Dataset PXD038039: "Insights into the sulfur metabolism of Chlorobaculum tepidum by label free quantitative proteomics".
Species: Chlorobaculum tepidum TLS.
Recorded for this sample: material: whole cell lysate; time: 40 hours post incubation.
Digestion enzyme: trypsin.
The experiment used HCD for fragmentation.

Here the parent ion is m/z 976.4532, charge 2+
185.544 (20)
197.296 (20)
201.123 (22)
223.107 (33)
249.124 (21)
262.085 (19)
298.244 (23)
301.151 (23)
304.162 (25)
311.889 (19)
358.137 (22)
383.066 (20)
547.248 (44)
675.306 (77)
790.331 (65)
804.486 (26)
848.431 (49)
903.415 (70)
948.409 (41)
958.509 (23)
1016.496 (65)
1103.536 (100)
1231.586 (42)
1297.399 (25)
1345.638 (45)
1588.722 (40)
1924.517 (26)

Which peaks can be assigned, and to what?
y2	304.162
y4	547.248
y5	675.306
y6	790.331
y7	903.415
y8	1016.496
y9	1103.536
y10	1231.586
y11	1345.638
y13	1588.722
a2	223.107
int. SI	201.123
int. DQN	358.137

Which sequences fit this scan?
YSIDQNQSLLDQNEER
Confidence: 99%